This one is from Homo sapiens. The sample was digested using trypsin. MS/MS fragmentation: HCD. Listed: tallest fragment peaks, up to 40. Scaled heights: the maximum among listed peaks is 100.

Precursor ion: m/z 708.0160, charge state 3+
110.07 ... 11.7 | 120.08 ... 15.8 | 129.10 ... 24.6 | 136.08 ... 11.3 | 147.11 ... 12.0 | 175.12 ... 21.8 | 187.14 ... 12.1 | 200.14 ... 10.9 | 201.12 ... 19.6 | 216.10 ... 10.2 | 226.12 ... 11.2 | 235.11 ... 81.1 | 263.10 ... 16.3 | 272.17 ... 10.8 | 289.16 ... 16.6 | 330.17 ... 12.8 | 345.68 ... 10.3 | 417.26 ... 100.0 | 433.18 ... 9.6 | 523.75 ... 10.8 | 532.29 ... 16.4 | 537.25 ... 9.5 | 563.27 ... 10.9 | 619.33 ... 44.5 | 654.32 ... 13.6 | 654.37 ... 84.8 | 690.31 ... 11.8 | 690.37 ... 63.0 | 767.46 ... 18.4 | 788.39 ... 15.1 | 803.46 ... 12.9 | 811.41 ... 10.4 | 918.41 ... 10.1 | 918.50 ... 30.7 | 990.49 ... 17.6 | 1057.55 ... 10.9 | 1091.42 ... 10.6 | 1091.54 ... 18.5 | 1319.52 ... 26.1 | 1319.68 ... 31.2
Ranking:
1. DFSGRPQMATLDIASN[+0.9840]NRK (90%)
Modified residues: deamidation on N16 | Molecular formula: C88H144N28O31S | Precursor mass error: -0.5 ppm | Order not shown by the fragments: D1-F2, S3-R5, P6-I13, N17-R18
Labelled peaks: 120.08 = imm(F); 129.10 = y1-H2O; 147.11 = y1; 235.11 = a2; 263.10 = b2; 330.17 = internal TLD; 345.68 = y6++; 417.26 = y3; 532.29 = y4; 537.25 = b10-H2O++; 563.27 = b5; 619.33 = y5